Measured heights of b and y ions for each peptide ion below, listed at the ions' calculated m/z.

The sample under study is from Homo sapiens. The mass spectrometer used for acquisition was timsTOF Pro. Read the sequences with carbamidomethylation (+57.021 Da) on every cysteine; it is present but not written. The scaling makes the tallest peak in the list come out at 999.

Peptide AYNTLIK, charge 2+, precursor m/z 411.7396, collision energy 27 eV
```
260.197, 684 <y2>
373.281, 684 <y3>
450.198, 999 <b4>
474.329, 476 <y4>
588.372, 464 <y5>
751.435, 464 <y6>
```

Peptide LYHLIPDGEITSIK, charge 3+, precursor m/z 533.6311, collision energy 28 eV
```
277.155, 361 <b2>
414.214, 452 <b3>
448.277, 356 <y4>
480.256, 468 <y9²⁺>
519.766, 223 <b9²⁺>
527.298, 345 <b4>
561.361, 159 <y5>
640.382, 999 <b5>
747.425, 404 <y7>
862.452, 287 <y8>
909.483, 404 <b8>
```

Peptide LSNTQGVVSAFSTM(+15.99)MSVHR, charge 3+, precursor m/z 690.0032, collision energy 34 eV
```
201.123, 999 <b2>
315.166, 254 <b3>
411.246, 294 <y3>
416.214, 267 <b4>
498.278, 294 <y4>
544.273, 101 <b5>
591.773, 740 <y10²⁺>
629.319, 342 <y5>
635.289, 587 <y11²⁺>
684.824, 447 <y12²⁺>
734.358, 495 <y13²⁺>
762.869, 885 <y14²⁺>
776.354, 272 <y6>
826.898, 762 <y15²⁺>
877.402, 158 <y7>
886.463, 197 <b9>
934.443, 565 <y17²⁺>
957.500, 123 <b10>
964.434, 670 <y8>
977.959, 364 <y18²⁺>
1111.502, 241 <y9>
1269.571, 307 <y11>
1368.640, 294 <y12>
```

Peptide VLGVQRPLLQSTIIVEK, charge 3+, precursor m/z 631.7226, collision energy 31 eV
```
270.181, 409 <b3>
369.250, 67 <b4>
375.224, 361 <y3>
488.308, 476 <y4>
620.879, 176 <y11²⁺>
762.959, 442 <y13²⁺>
789.472, 257 <y7>
812.493, 366 <y14²⁺>
841.004, 999 <y15²⁺>
917.530, 376 <y8>
```

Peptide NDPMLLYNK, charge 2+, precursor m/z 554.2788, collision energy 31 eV
```
261.156, 275 <y2>
327.130, 436 <b3>
424.219, 270 <y3>
458.170, 262 <b4>
537.303, 999 <y4>
571.254, 484 <b5>
650.387, 829 <y5>
781.428, 353 <y6>
878.480, 790 <y7>
993.507, 266 <y8>
```

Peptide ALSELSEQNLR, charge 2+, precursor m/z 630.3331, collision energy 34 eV
```
272.160, 999 <b3>
402.246, 219 <y3>
514.287, 421 <b5>
530.305, 466 <y4>
601.319, 421 <b6>
659.347, 466 <y5>
746.379, 600 <y6>
858.420, 247 <b8>
859.463, 629 <y7>
988.506, 511 <y8>
1075.538, 719 <y9>
1085.547, 348 <b10>
1188.622, 202 <y10>
```

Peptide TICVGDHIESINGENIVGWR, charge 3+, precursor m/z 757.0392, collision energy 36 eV
```
361.198, 494 <y2>
418.220, 744 <y3>
474.238, 353 <b4>
517.288, 777 <y4>
556.756, 668 <b10²⁺>
630.372, 369 <y5>
744.415, 320 <y6>
783.345, 413 <b7>
930.479, 793 <y8>
947.974, 554 <y17²⁺>
1025.472, 342 <b9>
1027.989, 472 <y18²⁺>
1044.522, 326 <y9>
1084.531, 999 <y19²⁺>
1112.504, 956 <b10>
1225.588, 548 <b11>
1339.631, 282 <b12>
```

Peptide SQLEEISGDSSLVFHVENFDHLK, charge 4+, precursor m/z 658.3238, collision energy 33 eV
```
216.098, 794 <b2>
329.182, 780 <b3>
458.225, 862 <b4>
512.283, 322 <y4>
587.267, 445 <b5>
643.320, 410 <y10²⁺>
692.854, 698 <y11²⁺>
700.351, 739 <b6>
749.396, 479 <y12²⁺>
787.383, 465 <b7>
792.912, 657 <y13²⁺>
836.428, 999 <y14²⁺>
893.942, 575 <y15²⁺>
902.437, 855 <y7>
922.452, 370 <y16²⁺>
965.968, 588 <y17²⁺>
1001.505, 424 <y8>
1138.564, 739 <y9>
1285.632, 554 <y10>
```

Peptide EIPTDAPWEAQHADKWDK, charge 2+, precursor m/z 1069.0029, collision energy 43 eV
```
576.314, 612 <y4>
627.298, 612 <b6>
691.341, 522 <y5>
762.378, 405 <y6>
1098.533, 999 <y9>
```

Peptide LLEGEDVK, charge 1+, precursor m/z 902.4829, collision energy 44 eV
```
361.208, 806 <y3>
547.272, 101 <y5>
657.309, 880 <b6>
676.315, 385 <y6>
756.377, 999 <b7>
789.399, 770 <y7>
```

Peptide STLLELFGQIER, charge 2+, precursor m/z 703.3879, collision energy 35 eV
```
415.255, 559 <b4>
544.298, 583 <b5>
602.326, 620 <y5>
657.382, 335 <b6>
749.394, 422 <y6>
862.478, 434 <y7>
991.521, 999 <y8>
1104.605, 403 <y9>
1217.689, 397 <y10>
```

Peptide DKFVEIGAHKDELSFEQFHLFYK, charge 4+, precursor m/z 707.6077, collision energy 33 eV
```
310.176, 650 <y2>
391.198, 810 <b3>
490.266, 524 <b4>
570.329, 482 <y4>
619.309, 377 <b5>
620.820, 426 <b11²⁺>
629.816, 538 <y9²⁺>
707.388, 356 <y5>
729.874, 531 <y11²⁺>
732.393, 587 <b6>
741.883, 615 <b13²⁺>
785.399, 747 <b14²⁺>
789.414, 705 <b7>
854.456, 182 <y6>
915.957, 999 <y14²⁺>
982.515, 70 <y7>
984.486, 517 <y15²⁺>
987.484, 580 <b17²⁺>
1105.057, 971 <y18²⁺>
1111.557, 559 <y8>
1258.625, 398 <y9>
1345.658, 328 <y10>
```